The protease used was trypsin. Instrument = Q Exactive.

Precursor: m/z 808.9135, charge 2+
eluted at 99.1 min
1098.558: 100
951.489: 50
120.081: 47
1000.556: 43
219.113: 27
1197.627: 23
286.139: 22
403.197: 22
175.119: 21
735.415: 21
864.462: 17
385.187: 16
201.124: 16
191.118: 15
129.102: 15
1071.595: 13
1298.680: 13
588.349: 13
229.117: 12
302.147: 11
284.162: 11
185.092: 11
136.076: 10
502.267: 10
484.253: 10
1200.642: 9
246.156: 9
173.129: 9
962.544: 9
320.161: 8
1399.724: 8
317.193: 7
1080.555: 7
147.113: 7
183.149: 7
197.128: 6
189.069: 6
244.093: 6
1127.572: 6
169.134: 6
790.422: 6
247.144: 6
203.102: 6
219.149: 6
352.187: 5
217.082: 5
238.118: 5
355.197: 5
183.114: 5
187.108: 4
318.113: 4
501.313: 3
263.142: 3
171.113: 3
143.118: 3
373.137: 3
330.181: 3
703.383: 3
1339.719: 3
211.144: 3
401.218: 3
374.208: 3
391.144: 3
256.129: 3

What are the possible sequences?
DLGMEAPLSAALSWR (confidence 90%)

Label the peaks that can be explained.
175.12 (y1) | 201.12 (a2) | 229.12 (b2) | 286.14 (b3) | 703.38 (y6) | 790.42 (y7) | 1000.56 (y9) | 1071.60 (y10) | 1200.64 (y11)

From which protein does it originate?
Macroglobulin domain-containing protein (MXAN_0812, Q1DE48), residues 611 to 625.